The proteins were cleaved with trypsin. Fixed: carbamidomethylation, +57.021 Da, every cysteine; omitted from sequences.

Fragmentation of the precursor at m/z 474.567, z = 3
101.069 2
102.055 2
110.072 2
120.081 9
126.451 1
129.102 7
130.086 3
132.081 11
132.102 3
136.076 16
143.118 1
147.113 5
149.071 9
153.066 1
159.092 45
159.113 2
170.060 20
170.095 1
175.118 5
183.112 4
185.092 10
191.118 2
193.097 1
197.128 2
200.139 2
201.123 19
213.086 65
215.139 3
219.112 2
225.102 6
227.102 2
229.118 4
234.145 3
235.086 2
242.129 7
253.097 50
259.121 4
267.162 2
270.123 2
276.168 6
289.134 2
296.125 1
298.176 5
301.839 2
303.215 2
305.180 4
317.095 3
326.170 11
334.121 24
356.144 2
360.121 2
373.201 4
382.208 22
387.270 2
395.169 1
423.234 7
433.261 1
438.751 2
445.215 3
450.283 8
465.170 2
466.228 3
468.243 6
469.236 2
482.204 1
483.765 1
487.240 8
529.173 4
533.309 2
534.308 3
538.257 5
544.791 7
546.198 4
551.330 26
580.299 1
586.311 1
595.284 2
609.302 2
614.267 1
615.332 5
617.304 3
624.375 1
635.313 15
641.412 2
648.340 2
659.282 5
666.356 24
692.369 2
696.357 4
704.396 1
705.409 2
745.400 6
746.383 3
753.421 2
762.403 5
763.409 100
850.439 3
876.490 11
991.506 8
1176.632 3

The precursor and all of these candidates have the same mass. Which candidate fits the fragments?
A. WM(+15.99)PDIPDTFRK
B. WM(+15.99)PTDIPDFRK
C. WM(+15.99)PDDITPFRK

The answer is WM(+15.99)PDIPDTFRK, option A.

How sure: 99%
Matched peaks:
  120.081 immonium F
  129.102 y1-H2O
  130.086 y1-NH3
  147.113 y1
  159.092 immonium W
  185.092 internal-PD-CO
  201.123 internal-DI-CO
  213.086 internal-PD
  229.118 internal-DI
  267.162 y4-H2O 2+
  270.123 b2-CH4SO
  276.168 y4 2+
  303.215 y2
  326.170 internal-PDI
  334.121 b2
  360.121 internal-M(+15.99)PD
  373.201 y6-H2O 2+
  382.208 y6 2+
  433.261 y3-NH3
  438.751 y7 2+
  450.283 y3
  482.204 b4-CH4SO
  534.308 y4-NH3
  544.791 y9 2+
  546.198 b4
  551.330 y4
  595.284 b5-CH4SO
  609.302 y10-H2O 2+
  617.304 internal-PDTFR
  648.340 y5-H2O
  659.282 b5
  666.356 y5
  745.400 y6-H2O
  746.383 y6-NH3
  763.409 y6
  876.490 y7
  991.506 y8